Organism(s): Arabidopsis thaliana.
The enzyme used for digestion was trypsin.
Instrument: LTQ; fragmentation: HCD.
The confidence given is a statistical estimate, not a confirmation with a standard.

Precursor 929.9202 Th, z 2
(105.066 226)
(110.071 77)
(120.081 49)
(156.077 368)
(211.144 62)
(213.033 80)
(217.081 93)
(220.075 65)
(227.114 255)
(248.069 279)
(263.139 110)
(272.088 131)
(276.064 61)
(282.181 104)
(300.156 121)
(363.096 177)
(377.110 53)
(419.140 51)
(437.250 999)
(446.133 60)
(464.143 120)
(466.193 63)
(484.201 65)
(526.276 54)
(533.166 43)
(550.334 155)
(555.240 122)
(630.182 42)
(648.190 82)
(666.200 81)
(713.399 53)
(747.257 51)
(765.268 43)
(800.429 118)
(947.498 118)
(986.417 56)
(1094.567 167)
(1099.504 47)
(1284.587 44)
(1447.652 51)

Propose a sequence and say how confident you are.
SC(+57.02)DTSDVFFSYLPLAH 0.99

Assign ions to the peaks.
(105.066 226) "?"
(110.071 77) "Imm-H"
(120.081 49) "Imm-F"
(156.077 368) "y1"
(211.144 62) "int LP"
(213.033 80) "?"
(217.081 93) "int DT"
(220.075 65) "a2"
(227.114 255) "y2"
(248.069 279) "b2"
(263.139 110) "?"
(272.088 131) "?"
(276.064 61) "int C(+57.02)D"
(282.181 104) "int PLA"
(300.156 121) "?"
(363.096 177) "b3"
(377.110 53) "int C(+57.02)DT"
(419.140 51) "int DTSD"
(437.250 999) "y4"
(446.133 60) "b4-H2O"
(464.143 120) "b4"
(466.193 63) "?"
(484.201 65) "?"
(526.276 54) "?"
(533.166 43) "b5-H2O"
(550.334 155) "y5"
(555.240 122) "?"
(630.182 42) "?"
(648.190 82) "b6-H2O"
(666.200 81) "b6"
(713.399 53) "y6"
(747.257 51) "b7-H2O"
(765.268 43) "b7"
(800.429 118) "y7"
(947.498 118) "y8"
(986.417 56) "?"
(1094.567 167) "y9"
(1099.504 47) "?"
(1284.587 44) "?"
(1447.652 51) "?"

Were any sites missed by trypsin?
Missed sites: 0.

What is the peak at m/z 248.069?
What appears at m/z 248.069 is b2, namely the first 2 residues (SC), charge 1+.

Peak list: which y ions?
y1, y2, y4, y5, y6, y7, y8 and y9.

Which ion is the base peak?
Peak at m/z 437.250, assigned y4: the last 4 residues (PLAH), charge 1+.